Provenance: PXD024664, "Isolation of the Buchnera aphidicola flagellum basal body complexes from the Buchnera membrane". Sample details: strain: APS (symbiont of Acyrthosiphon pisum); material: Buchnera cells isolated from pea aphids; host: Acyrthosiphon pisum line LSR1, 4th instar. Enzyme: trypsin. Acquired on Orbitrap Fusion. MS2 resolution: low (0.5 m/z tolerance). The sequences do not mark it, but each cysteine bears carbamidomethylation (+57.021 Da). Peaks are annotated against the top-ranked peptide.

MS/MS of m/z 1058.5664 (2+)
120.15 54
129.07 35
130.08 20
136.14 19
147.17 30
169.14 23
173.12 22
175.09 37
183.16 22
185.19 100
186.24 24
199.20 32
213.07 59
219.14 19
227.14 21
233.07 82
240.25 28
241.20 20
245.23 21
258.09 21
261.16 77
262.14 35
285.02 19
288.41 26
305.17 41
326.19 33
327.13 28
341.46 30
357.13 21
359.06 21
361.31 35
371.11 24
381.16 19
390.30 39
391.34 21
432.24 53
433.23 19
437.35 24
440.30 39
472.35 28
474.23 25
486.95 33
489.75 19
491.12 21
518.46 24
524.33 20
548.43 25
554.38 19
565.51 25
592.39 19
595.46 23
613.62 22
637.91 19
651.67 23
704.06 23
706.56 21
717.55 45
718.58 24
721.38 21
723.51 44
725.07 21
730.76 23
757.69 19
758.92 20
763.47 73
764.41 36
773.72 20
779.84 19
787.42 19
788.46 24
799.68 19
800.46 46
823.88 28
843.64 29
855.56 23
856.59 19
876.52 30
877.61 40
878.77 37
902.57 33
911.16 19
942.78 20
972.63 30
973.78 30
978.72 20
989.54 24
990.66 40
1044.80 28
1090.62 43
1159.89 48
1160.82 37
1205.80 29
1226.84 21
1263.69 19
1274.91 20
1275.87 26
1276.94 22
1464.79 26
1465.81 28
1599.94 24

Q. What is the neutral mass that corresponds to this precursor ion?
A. Taking the proton mass 1.00728 off the m/z and then multiplying by 2 gives 2115.118 Da.

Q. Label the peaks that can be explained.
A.
- a2, 233.07
- b2, 261.16
- y8, 763.47
- y12, 1159.89
- y3, 305.17
- b3, 390.30
- y12 13C, 1160.82
- y8 13C, 764.41
- y1-H2O, 129.07
- y9, 876.52
- y10-NH3, 972.63
- y1, 147.17
- b7, 843.64
- b4, 518.46
- y10, 989.54
- y7, 706.56
- y6, 592.39

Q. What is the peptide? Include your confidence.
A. FIEQPDINGLLIGNSSLSAK, confident

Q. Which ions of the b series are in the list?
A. b2, b3, b4 and b7.

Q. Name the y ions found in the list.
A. y1, y3, y6, y7, y8, y9, y10 and y12.

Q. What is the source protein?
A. Triosephosphate isomerase (tpiA, P57393), residues 222 to 241.